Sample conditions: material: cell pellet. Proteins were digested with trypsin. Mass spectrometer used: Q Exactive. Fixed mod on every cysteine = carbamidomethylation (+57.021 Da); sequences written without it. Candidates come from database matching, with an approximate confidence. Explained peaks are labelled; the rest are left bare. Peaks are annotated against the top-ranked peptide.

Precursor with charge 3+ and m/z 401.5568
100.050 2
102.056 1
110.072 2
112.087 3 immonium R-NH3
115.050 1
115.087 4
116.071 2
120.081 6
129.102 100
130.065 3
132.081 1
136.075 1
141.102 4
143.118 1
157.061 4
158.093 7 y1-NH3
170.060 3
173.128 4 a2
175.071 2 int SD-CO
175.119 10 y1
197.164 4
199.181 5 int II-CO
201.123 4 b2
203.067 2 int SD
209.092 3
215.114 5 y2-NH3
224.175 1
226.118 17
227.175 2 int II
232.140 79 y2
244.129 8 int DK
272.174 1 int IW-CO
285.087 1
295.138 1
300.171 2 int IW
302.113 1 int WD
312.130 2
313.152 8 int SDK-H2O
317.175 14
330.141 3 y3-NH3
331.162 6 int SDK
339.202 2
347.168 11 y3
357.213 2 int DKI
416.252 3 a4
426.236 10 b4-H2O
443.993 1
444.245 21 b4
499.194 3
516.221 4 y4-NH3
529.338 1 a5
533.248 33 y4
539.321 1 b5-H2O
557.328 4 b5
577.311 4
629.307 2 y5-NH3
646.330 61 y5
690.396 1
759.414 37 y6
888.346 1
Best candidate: ISDKIIWDGR
Match confidence: very strong
Competing matches: n/a
PTMs: none
Error: +2.5 ppm
Intensity explained: 64%
Backbone bonds with an ion: 7 of 9
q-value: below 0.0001
Neutral mass: 1201.649 Da
Order taken from the database: I1-S2, D3-K4